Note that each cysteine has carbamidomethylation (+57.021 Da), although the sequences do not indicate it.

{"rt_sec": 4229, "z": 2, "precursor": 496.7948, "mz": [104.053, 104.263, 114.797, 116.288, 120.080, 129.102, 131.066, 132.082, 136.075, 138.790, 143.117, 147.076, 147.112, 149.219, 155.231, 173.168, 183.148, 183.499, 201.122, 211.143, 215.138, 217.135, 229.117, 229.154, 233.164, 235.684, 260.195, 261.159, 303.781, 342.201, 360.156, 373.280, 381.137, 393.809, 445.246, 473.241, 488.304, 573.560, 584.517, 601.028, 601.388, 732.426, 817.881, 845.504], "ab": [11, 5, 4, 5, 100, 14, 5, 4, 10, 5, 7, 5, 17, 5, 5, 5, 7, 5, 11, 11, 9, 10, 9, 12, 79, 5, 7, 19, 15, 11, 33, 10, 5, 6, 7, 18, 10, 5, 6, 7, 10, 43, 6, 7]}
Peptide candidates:
#1 FIMIDLLK, probability 0.99
PTMs: none; Chemical formula: C48H81N9O11S; Theoretical neutral mass: 991.5776 Da; Precursor error: -2.6 ppm; Matched intensity: 69%; Bond coverage: 7 of 7; Neutral mass: 991.575 Da; Cleavage: one end was not made by the enzyme; Residues whose order the peaks leave open: none
Fragment annotation: 104.053 = Imm-M; 120.080 = Imm-F; 129.102 = y1-H2O; 147.112 = y1; 201.122 = internal ID-CO; 229.117 = internal ID; 233.164 = a2; 260.195 = y2; 261.159 = b2; 342.201 = internal IDL; 360.156 = internal MID; 373.280 = y3; 473.241 = internal IMID; 488.304 = y4; 601.388 = y5; 732.426 = y6; 845.504 = y7

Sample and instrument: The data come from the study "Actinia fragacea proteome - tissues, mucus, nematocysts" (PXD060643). Sampled organism(s): Actinia fragacea. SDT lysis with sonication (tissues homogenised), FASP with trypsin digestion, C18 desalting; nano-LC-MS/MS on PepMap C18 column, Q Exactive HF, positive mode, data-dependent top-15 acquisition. Recorded for this sample: extract: SDT buffer protein extract, trypsin digest. Digestion enzyme: trypsin. The peptide ions were fragmented by HCD; the mass spectrometer was Q Exactive HF.